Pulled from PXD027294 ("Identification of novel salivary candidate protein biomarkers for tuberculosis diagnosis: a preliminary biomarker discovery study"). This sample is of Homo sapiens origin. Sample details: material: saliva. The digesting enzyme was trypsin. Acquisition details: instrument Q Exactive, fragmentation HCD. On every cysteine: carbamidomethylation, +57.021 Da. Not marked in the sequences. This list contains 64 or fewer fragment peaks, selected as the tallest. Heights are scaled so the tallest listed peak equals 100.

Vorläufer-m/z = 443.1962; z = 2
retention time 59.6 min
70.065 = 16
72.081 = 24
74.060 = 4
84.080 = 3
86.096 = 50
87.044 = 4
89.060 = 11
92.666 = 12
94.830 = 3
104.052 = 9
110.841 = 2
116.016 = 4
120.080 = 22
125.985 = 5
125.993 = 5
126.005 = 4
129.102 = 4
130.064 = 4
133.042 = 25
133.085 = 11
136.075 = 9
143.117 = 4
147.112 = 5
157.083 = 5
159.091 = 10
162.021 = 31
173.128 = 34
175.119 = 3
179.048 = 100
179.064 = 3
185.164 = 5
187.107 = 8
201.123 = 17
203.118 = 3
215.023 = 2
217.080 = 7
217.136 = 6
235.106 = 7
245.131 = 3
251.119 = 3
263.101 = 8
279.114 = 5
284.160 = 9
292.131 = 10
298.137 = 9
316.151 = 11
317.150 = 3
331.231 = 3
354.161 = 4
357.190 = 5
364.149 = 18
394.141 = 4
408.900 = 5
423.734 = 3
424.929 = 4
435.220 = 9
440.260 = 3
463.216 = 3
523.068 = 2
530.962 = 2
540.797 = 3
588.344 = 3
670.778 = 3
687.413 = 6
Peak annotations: y1 (179.048), y2 (292.131), b2 (201.123), b3 (316.151), b4 (463.216), b3-H2O (298.137), a2 (173.128), a4 (435.220), internal TD (217.080), internal ML-CO (217.136), internal DF-CO (235.106), internal ML (245.131), internal FM-CO (251.119), internal DF (263.101), internal FM (279.114), internal TDF (364.149), internal DFM (394.141), imm. V (72.081), imm. T (74.060), imm. L/I (86.096), imm. M (104.052), imm. F (120.080), imm. C(cam) (133.042)
Assignment: VTDFMLC (probable, 95%)
Modified residues: only the fixed ones
Theoretical neutral mass: 884.3772 Da
Share of listed intensity explained: 62%
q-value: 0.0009
Source protein: Kallikrein-1 (KLK1, P06870)
Residues: 193-199
Species: Homo sapiens
Measured neutral mass: 884.378 Da